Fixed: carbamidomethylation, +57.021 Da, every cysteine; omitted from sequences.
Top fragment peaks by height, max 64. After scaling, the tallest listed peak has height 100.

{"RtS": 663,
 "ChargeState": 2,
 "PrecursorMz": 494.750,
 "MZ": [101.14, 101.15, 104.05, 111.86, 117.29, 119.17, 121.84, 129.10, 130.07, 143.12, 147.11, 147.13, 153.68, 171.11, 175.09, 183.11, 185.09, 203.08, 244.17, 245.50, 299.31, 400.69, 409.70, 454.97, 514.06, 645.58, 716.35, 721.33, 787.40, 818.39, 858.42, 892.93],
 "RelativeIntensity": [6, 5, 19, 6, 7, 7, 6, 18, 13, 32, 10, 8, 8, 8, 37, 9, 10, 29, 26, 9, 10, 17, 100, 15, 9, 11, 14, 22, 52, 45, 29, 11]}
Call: GLPSEDKDK
Chance of being right: 90%
Calculated monoisotopic mass: 987.4873 Da; Backbone bonds with an ion: 3 of 8; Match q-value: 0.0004; Protein match: Heme transport protein HutA (VC_A0576, Q9KM13); Position in protein: 675-683; Taxon: Vibrio cholerae; Residues the ladder does not order: G1-L2, S4-D8
What each peak is:
| m/z | ion |
|---|---|
| 409.70 | y7^2+ |
| 818.39 | y7 |
| 143.12 | a2 |
| 721.33 | y6 |
| 129.10 | y1-H2O |
| 400.69 | y7-H2O^2+ |
| 147.11 | y1 |
| 171.11 | b2 |

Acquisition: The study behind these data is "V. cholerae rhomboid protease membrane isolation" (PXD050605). organism=Vibrio cholerae O1 biovar El Tor str. N16961. Membrane fractions of Vibrio cholerae wild type, a glpG deletion mutant and an rssP insertion mutant were compared by label-free proteomics. The aim was to find proteins that need the rhomboid proteases GlpG or RssP for membrane localization. Conditions of this sample: strain: N16961; material: membrane fraction; fraction: gel band 10. The protease used was trypsin. The mass spectrometer was Orbitrap Fusion Lumos.